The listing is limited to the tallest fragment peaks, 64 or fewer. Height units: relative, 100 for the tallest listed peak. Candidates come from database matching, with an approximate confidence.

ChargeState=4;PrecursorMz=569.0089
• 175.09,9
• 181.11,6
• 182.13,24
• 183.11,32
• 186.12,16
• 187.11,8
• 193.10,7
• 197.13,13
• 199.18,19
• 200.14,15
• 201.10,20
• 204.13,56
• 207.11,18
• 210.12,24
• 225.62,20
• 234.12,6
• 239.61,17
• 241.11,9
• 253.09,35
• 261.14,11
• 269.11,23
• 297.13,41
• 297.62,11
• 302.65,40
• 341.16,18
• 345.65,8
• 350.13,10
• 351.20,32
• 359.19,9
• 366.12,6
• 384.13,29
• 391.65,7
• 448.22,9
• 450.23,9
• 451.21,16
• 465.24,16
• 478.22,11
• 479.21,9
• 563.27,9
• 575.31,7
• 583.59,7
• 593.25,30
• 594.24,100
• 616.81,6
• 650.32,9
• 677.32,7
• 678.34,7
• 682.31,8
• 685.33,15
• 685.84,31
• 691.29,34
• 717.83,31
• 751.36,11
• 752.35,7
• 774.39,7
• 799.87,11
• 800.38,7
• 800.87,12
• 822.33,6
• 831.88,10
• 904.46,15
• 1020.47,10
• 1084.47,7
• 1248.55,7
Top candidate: QVMHDPMAMRPFM[+15.9949]GYNFGK (0.60); or QVMHDPMAM[+15.9949]RPFMGYNFGK (0.30)
The fragments leave the site open.
Observed mass: 2272.006 Da
Fragment ions (top candidate): y2-18 186.12, y2-17 187.11, a2 200.14, y2 204.13, b2-18 210.12, b4-18(2+) 239.61, int. MH-28 241.11, int. HD 253.09, int. MH 269.11, b5-18(2+) 297.13, b5-17(2+) 297.62, b3-18 341.16, b6-18(2+) 345.65, y3 351.20, int. AMR 359.19, int. MHD 384.13, y4-17 448.22, y4 465.24, b4-18 478.22, b4-17 479.21, b5-18 593.25, b5-17 594.24, y11-64(2+) 650.32, y11(2+) 682.31, y6 685.33, y12-64(2+) 685.84, b6-17 691.29, y12(2+) 717.83, b7-17 822.33, y14(2+) 831.88

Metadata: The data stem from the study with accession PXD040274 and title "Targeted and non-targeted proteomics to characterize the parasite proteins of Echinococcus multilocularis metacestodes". organism=Echinococcus multilocularis. Recorded for this sample: material: metacestode vesicle tissue; method: nanoLC C18, Q Exactive, data-dependent label-free. The proteins had been digested by trypsin. Note that fragmentation was by HCD.